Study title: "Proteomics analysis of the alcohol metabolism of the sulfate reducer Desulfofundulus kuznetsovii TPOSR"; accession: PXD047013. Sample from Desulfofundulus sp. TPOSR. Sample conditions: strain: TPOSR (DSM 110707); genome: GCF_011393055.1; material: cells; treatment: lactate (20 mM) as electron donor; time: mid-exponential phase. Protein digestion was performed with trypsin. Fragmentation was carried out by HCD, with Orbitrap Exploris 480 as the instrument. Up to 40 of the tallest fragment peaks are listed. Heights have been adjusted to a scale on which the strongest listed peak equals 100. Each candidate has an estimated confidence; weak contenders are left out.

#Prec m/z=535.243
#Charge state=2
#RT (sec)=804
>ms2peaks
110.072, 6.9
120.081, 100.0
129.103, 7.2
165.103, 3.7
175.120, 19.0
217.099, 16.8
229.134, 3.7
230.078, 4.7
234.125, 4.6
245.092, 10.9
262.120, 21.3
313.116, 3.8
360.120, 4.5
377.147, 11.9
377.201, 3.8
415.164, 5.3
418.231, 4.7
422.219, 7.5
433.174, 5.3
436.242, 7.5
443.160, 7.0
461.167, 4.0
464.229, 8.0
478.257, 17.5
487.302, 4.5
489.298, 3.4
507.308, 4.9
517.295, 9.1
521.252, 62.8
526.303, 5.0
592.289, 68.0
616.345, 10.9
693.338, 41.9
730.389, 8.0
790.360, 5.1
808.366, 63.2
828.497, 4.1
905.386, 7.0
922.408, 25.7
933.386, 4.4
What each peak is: 175.120: y1 +R; 377.201: y3 +MA; 464.229: y4 +S; 521.252: y5 +G; 592.289: y6 +A; 693.338: y7 +T; 808.366: y8 +D; 922.408: y9 +N; 262.120: b2 +FN; 377.147: b3 +D; 790.360: y8-H2O; 905.386: y9-NH3; 245.092: b2-NH3; 360.120: b3-NH3; 461.167: b4-NH3; 234.125: a2; 230.078: ND internal; 120.081: imm F
Ranked matches:
#1 FNDTAGSMAR [near certain, 99%]
PTMs: none | Elemental formula: C43H68N14O16S | Bond coverage: 8 of 9